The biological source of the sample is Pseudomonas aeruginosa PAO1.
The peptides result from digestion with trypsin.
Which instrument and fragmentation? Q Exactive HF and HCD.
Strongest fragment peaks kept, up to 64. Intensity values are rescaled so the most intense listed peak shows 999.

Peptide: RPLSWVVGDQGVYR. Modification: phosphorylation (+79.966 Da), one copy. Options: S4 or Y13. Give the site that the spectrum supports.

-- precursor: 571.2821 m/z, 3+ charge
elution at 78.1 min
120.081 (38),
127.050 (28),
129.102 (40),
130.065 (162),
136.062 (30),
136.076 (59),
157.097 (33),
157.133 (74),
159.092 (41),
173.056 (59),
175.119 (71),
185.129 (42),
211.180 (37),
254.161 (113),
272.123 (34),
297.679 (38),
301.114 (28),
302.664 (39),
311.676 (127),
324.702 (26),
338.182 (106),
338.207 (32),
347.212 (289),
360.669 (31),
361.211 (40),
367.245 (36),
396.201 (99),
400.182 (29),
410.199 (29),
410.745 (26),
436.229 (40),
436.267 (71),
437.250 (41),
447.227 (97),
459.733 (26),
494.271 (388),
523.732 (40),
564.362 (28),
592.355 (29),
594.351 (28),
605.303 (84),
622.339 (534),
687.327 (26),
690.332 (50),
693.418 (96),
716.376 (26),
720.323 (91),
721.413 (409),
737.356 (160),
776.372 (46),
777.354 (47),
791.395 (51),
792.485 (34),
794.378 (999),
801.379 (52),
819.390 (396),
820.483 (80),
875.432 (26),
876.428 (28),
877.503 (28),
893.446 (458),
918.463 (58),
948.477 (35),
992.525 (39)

Fits S4, not Y13: y7 at 794.378, b6 at 819.390 and y8 at 893.446. With the modification at S4, the peptide reads RPLS(ph)WVVGDQGVYR.

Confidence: 99%
Fragment ions: 129.10 is internal-VG-28, 136.08 is imm Y, 157.10 is internal-VG, 159.09 is imm W, 173.06 is internal-GD, 175.12 is y1, 254.16 is b2, 272.12 is internal-VGD, 301.11 is internal-GDQ, 311.68 is b5-98^2, 338.18 is y2, 360.67 is b5^2, 361.21 is b6-98^2, 367.25 is b3, 400.18 is internal-VGDQ, 410.20 is b6^2, 410.75 is b7-98^2, 436.27 is b4-98, 437.25 is y3, 447.23 is y8^2, 459.73 is b7^2, 494.27 is y4, 605.30 is y5-17, 720.32 is b5, 721.41 is b6-98, 737.36 is y6, 776.37 is y7-18, 777.35 is y7-17, 791.40 is a6, 794.38 is y7, 801.38 is b6-18, 819.39 is b6, 820.48 is b7-98, 875.43 is y8-18, 876.43 is y8-17, 877.50 is b8-98, 893.45 is y8, 918.46 is b7